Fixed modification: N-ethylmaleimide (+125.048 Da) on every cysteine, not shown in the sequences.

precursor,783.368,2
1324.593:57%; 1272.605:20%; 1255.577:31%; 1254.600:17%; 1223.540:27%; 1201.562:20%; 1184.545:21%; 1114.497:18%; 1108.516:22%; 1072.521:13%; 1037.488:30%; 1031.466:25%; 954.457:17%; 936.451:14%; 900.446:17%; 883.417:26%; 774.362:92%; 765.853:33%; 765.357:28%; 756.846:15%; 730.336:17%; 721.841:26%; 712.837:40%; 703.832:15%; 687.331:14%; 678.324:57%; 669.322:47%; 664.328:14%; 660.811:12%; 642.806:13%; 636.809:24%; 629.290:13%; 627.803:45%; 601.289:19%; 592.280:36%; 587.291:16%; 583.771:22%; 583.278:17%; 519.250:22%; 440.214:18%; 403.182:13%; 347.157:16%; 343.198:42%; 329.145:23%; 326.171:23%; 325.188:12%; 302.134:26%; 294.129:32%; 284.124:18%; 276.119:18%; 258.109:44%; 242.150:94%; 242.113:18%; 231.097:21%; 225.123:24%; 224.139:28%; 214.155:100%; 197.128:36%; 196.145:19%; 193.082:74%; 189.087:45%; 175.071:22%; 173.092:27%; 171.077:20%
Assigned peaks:
int. TS-H2O	171.077
int. AT	173.092
y2-H2O	175.071
int. TS	189.087
y2	193.082
a2	214.155
b2-H2O	224.139
b2-NH3	225.123
int. TE	231.097
b2	242.150
y3-H2O	276.119
int. ATE-H2O	284.124
y3	294.129
int. ATE	302.134
b3-H2O	325.188
b3-NH3	326.171
b3	343.198
y4-H2O	347.157
int. TEAT	403.182
b4-H2O	440.214
b12-H2O++	592.280
b12++	601.289
b13-H2O++	627.803
b13++	636.809
b14-H2O++	678.324
b14++	687.331
b15-H2O++	721.841
precursor-H2O++	774.362
b9-NH3	883.417
b9	900.446
b10-NH3	954.457
b11	1072.521
y12	1108.516
b12-NH3	1184.545
b12	1201.562
y13	1223.540
b13-H2O	1254.600
b13-NH3	1255.577
b13	1272.605
y14	1324.593
Sequence: QLTN(+0.98)GDKAAATEATSS
Posterior probability: 98%
Modified residues: deamidation on N4; Chemical formula: C62H104N18O29; Explained intensity: 70%; Bonds covered: 8 of 15; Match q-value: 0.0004; Organism: Drosophila melanogaster; Precursor neutral mass: 1564.721 Da

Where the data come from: The sample originates from Drosophila melanogaster. Sample details: strain: S2R+; material: cells; genotype: control knockdown (lacZ dsRNA). Digest: trypsin. Instrument: Q Exactive Plus (fragmentation by HCD).